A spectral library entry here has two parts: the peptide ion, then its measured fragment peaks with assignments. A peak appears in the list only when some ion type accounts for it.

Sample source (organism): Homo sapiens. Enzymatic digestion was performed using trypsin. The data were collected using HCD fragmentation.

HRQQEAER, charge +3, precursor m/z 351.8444
peak(101.07, 5)[immonium Q] peak(102.06, 19)[immonium E] peak(110.07, 100)[immonium H] peak(112.09, 6)[immonium R-NH3] peak(147.59, 3)[b2++] peak(158.09, 3)[y1-NH3]
peak(175.12, 24)[y1] peak(211.62, 3)[b3++] peak(275.64, 6)[b4++] peak(277.14, 6)[b2-NH3] peak(286.15, 3)[y2-H2O] peak(294.17, 21)[b2]
peak(304.16, 5)[y2] peak(340.17, 14)[b5++] peak(346.17, 29)[prec-NH3+++] peak(375.20, 22)[y3] peak(450.22, 5)[y7-NH3++] peak(458.73, 38)[y7++]
peak(486.23, 4)[y4-H2O] peak(504.24, 14)[y4] peak(760.36, 4)[y6]
P(correct): 0.99

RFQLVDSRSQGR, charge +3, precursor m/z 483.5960
peak(101.07, 1)[immonium Q] peak(112.09, 3)[immonium R-NH3] peak(120.08, 3)[immonium F] peak(157.11, 2)[y1-H2O] peak(158.09, 1)[y1-NH3] peak(175.12, 2)[y1]
peak(232.14, 1)[y2] peak(242.15, 2)[internal-QL] peak(336.68, 2)[y6-H2O++] peak(337.17, 2)[y6-NH3++] peak(345.69, 100)[y6++] peak(432.24, 4)[b3]
peak(447.23, 6)[y4] peak(477.59, 2)[prec-H2O+++] peak(477.92, 7)[prec-NH3+++] peak(517.33, 2)[a4] peak(528.30, 1)[b4-NH3] peak(545.32, 4)[b4]
peak(573.31, 1)[y10++] peak(638.33, 1)[y11-NH3++] peak(644.39, 1)[b5] peak(646.84, 4)[y11++] peak(673.34, 2)[y6-NH3] peak(742.39, 5)[b6-NH3]
peak(759.41, 28)[b6] peak(788.37, 2)[y7-NH3]
P(correct): 0.99

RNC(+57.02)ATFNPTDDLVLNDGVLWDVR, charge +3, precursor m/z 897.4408
peak(213.16, 7)[internal-LV] peak(228.14, 6)[internal-LN] peak(274.19, 45)[y2] peak(389.21, 27)[y3] peak(429.16, 49)[internal-PTDD] peak(502.22, 6)[b4]
peak(542.25, 6)[internal-PTDDL] peak(575.29, 34)[y4] peak(641.32, 7)[internal-PTDDLV] peak(646.77, 41)[b11++] peak(688.38, 41)[y5] peak(703.31, 19)[b12++]
peak(750.33, 30)[b6] peak(752.86, 8)[b13++] peak(844.47, 46)[y7] peak(864.38, 100)[b7] peak(952.42, 6)[b17++] peak(959.50, 36)[y8]
peak(1056.52, 13)[y9-NH3] peak(1073.54, 69)[y9] peak(1186.62, 75)[y10] peak(1285.70, 31)[y11] peak(1292.54, 32)[b11] peak(1405.61, 29)[b12]
peak(1504.68, 19)[b13] peak(1505.69, 26)[b13 13C]
P(correct): 0.99

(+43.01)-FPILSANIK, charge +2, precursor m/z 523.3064
peak(84.08, 15)[immonium K-NH3] peak(86.10, 100)[immonium L/I] peak(87.06, 6)[immonium N] peak(120.08, 72)[immonium F] peak(129.10, 16)[y1-H2O] peak(130.09, 10)[y1-NH3]
peak(147.11, 17)[y1] peak(163.09, 26)[a1] peak(183.15, 87)[internal-PI-CO] peak(186.09, 2)[internal-AN] peak(191.08, 10)[b1] peak(199.18, 5)[internal-IL-CO]
peak(200.14, 3)[internal-NI-CO] peak(201.12, 6)[internal-LS] peak(211.14, 41)[internal-PI] peak(227.18, 1)[internal-IL] peak(228.13, 3)[internal-NI] peak(260.20, 7)[y2]
peak(273.12, 8)[internal-SAN] peak(288.13, 9)[b2] peak(324.23, 8)[internal-PIL] peak(357.21, 3)[y3-NH3] peak(374.24, 7)[y3] peak(386.20, 12)[internal-LSAN]
peak(428.27, 11)[y8++] peak(445.28, 9)[y4] peak(532.31, 35)[y5] peak(596.34, 3)[internal-PILSAN] peak(627.38, 2)[y6-H2O] peak(645.39, 85)[y6]
peak(758.48, 32)[y7] peak(855.53, 10)[y8]
P(correct): 0.99